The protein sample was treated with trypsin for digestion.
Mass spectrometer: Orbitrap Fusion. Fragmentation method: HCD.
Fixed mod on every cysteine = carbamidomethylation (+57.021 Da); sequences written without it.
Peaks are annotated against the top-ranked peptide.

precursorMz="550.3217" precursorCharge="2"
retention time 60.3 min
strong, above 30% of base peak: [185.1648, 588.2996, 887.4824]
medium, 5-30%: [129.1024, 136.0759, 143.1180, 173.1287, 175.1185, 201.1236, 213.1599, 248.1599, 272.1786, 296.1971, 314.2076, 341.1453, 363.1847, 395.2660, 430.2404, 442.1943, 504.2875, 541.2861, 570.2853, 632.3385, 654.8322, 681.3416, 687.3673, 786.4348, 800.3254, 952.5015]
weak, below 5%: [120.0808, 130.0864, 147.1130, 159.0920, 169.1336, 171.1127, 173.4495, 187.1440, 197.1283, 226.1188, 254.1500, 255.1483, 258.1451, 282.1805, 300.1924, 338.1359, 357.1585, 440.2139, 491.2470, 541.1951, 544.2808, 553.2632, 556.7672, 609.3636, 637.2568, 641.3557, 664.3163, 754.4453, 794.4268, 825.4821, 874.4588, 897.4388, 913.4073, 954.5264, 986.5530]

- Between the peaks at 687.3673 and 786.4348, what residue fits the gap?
  The difference is 99.0675, which corresponds to valine (V), residue mass 99.0684.

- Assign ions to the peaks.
  147.1130: y_1
248.1599: y_2
363.1847: y_3
491.2470: y_4
588.2996: y_5
687.3673: y_6
786.4348: y_7
887.4824: y_8
986.5530: y_9
213.1599: b_2
314.2076: b_3
129.1024: y_1-H2O
130.0864: y_1-NH3
570.2853: y_5-H2O
296.1971: b_3-H2O
395.2660: b_4-H2O
185.1648: a_2
169.1336: internal VP-CO
173.1287: internal VT-CO
197.1283: internal VP
201.1236: internal VT
226.1188: internal PQ
282.1805: internal VTV-H2O
300.1924: internal VTV
341.1453: internal PQD
440.2139: internal VPQD
442.1943: internal PQDT

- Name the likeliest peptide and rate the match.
  1. IVTVVPQDTK, 99%

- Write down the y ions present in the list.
  y1, y2, y3, y4, y5, y6, y7, y8 and y9.

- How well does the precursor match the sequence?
  Compared with the calculated m/z (550.3215), the error amounts to +0.3 ppm.

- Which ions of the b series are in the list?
  b2 and b3.